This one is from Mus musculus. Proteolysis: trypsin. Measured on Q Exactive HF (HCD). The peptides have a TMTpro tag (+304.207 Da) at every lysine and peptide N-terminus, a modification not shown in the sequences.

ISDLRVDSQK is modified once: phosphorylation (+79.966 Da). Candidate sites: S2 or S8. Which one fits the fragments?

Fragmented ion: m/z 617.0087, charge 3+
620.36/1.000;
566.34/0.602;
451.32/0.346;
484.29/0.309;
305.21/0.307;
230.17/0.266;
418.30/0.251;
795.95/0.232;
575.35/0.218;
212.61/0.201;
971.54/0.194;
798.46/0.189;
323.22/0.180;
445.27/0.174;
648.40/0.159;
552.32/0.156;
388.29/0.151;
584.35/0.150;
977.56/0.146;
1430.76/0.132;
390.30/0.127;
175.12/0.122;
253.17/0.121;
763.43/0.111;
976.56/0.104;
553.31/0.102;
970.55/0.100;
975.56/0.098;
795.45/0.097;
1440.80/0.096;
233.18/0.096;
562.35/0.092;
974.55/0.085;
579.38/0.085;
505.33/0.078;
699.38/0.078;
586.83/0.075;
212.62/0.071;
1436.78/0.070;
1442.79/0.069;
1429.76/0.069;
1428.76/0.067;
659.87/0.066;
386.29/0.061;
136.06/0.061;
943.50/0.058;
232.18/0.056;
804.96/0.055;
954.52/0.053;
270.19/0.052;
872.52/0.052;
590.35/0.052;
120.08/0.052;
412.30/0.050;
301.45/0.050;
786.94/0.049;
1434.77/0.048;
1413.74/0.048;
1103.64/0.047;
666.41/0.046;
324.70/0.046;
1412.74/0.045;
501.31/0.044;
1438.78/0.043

With the modification at S8, the peptide reads ISDLRVDS(+79.97)QK. The modification must be on S8, not on S2, to fit b5^2 at 445.27, b7^2 at 552.32 and b3 at 620.36.

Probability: 0.99
Assignments:
- 451.32: y1
- 579.38: y2
- 418.30: b1
- 505.33: b2
- 620.36: b3
- 445.27: b5^2
- 1103.64: b7
- 552.32: b7^2
- 562.35: y2-NH3
- 648.40: y3-H3PO4
- 324.70: y3-H3PO4^2
- 763.43: y4-H3PO4
- 566.34: y7-H3PO4^2
- 872.52: b5-NH3
- 586.83: b8-H3PO4^2
- 390.30: a1
- 584.35: p-H3PO4^3
- 270.19: int(LR)
- 484.29: int(DLRV)
- 305.21: whole tag